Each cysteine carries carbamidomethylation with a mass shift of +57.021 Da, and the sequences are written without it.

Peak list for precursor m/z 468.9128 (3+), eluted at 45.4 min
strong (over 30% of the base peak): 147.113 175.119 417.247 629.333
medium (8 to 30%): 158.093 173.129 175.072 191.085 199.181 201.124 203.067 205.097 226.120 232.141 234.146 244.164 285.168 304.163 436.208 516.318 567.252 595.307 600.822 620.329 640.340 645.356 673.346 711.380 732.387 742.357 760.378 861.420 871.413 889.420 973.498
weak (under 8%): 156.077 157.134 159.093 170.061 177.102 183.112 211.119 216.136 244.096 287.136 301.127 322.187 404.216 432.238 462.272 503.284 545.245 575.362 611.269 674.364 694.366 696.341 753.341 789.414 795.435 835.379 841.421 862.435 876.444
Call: FGARPSGSEVLER, 99%
Theoretical neutral mass: 1403.7157 Da | Bond coverage: 11 of 12 | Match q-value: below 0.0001 | Protein: Carboxypeptidase Q (101744086, A0A8R2ALN5) | Precursor neutral mass: 1403.717 Da | Order not fixed by the main ion series: A3-R4
Assignments: {"158.093": "y1-NH3", "175.119": "y1", "177.102": "a2", "205.097": "b2", "285.168": "int. GAR", "287.136": "y2-NH3", "304.163": "y2", "417.247": "y3", "432.238": "b4", "436.208": "b9-H2O^2", "516.318": "y4", "600.822": "y11^2", "620.329": "y12-H2O^2", "629.333": "y12^2", "645.356": "y5", "673.346": "b7", "732.387": "y6", "760.378": "b8", "789.414": "y7", "861.420": "a9", "871.413": "b9-H2O", "876.444": "y8", "889.420": "b9", "973.498": "y9"}
Probable second peptide in the scan: DSLSMCAHVAGEK (3+, m/z 468.88): y1 147.113, b2 203.067, y4 404.216, y5 503.284, y6 640.340, y7 711.380

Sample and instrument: Sampled organism(s): Bombyx mori. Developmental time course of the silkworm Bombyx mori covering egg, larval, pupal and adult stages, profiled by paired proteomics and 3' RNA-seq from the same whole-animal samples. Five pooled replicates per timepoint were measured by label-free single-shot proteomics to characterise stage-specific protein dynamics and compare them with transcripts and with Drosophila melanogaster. Sample conditions: material: whole animal; time: pupa, day 3 post-pupation; stage: pupa. Protein digestion was performed with trypsin. Acquired on Orbitrap Exploris 480 with HCD.